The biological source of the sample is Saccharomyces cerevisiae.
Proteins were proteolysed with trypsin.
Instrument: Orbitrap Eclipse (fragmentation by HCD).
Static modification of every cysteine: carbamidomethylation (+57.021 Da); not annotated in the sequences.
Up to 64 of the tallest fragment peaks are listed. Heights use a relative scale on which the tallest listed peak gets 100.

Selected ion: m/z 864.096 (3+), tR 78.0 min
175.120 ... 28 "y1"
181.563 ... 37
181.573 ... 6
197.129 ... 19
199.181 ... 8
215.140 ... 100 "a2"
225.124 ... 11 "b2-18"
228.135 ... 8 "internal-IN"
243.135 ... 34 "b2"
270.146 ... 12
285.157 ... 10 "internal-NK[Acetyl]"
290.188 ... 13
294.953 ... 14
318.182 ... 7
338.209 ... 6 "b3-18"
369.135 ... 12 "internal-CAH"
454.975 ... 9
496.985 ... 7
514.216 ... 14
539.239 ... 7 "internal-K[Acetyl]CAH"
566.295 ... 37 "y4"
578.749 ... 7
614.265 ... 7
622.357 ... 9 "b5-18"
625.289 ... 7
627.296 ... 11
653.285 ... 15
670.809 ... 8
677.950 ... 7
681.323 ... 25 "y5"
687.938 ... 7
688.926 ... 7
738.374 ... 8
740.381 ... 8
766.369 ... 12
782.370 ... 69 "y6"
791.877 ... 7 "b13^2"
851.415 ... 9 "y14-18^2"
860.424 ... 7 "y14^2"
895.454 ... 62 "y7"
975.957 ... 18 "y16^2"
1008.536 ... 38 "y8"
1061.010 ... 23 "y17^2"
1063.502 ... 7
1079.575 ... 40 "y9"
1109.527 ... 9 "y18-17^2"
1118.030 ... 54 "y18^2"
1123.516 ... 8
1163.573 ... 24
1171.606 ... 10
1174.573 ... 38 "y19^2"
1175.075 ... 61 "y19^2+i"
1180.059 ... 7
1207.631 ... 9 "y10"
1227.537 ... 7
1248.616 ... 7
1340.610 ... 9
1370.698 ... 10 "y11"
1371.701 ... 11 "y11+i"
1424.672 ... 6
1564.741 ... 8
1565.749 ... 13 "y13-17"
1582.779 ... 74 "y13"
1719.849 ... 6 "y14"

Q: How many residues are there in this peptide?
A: Its length is 21 residues.

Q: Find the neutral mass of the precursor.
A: The expression (m/z − 1.00728) × 3 evaluates to 2589.266 Da.

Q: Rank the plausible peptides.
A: {"EIINK[Acetyl]CAHPDYQALLTDYLDR": "very strong, 99%"}